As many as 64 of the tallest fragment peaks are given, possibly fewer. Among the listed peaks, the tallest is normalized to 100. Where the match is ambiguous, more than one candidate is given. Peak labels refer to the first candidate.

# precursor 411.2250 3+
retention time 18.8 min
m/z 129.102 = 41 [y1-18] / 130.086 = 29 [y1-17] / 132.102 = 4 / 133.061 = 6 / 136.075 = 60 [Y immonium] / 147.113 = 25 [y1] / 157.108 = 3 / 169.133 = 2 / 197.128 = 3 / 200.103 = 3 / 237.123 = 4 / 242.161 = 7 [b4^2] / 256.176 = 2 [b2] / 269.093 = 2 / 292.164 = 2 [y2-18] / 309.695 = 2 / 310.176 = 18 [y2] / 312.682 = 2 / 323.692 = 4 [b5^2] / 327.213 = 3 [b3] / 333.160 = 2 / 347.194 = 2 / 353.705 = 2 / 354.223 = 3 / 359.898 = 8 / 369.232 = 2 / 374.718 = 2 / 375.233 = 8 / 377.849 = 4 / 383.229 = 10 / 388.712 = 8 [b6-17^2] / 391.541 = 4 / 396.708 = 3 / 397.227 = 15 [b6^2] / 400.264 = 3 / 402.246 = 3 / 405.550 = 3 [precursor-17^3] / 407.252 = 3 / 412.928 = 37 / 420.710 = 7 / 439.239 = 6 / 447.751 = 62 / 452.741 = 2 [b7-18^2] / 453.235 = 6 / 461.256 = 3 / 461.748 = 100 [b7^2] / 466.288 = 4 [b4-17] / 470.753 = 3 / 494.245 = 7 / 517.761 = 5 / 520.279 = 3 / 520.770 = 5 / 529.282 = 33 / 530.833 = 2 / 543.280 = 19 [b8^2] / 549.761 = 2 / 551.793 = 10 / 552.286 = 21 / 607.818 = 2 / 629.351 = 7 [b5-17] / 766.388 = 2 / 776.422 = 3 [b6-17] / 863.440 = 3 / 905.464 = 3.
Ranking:
1) RVARYFEYK (confidence 0.99)
Elemental formula: C58H86N16O14
Theoretical neutral mass: 1230.6509 Da
Mass error: +1.8 ppm
Protein's organism: Homo sapiens
Neutral mass: 1230.653 Da
Order not shown by the fragments: R1-V2

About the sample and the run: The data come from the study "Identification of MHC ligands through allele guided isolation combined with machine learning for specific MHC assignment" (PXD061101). Organism(s): Homo sapiens. Sample details: strain: LP-1; material: cell line MHC class I immunopeptides; extract: 35% acetonitrile C18 elution. Protease treatment was omitted before the peptides were measured. The peptide ions were fragmented by HCD; the mass spectrometer was Q Exactive.